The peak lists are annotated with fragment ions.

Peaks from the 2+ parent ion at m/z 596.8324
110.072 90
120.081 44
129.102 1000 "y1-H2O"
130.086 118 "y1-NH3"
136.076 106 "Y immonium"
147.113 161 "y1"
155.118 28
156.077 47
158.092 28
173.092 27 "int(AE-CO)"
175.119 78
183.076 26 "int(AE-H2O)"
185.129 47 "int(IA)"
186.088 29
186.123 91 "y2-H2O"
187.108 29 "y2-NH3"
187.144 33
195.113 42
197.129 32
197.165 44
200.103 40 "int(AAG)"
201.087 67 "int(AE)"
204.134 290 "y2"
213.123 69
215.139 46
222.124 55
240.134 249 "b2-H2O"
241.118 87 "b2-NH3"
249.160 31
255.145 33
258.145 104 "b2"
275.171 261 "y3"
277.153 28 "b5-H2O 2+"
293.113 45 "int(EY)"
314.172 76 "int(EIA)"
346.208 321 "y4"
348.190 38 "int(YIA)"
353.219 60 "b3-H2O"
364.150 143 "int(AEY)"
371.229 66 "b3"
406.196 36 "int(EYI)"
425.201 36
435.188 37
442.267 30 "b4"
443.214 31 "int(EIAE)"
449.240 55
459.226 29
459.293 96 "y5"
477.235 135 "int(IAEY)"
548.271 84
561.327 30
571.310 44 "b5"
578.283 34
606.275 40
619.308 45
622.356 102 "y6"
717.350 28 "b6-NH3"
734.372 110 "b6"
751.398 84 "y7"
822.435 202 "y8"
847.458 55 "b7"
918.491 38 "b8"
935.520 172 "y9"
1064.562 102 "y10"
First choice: KEIAEYIAAGK (confidence 99%)
Molecular formula: C54H89N13O17 | Calculated mass: 1191.6499 Da | Matched intensity: 81% | Neutral mass: 1191.650 Da

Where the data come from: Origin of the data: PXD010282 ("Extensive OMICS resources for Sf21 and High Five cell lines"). The study covers Spodoptera frugiperda and Trichoplusia ni. Protease for the digest: trypsin. Charge deconvolution was applied to those fragments whose charge was readable.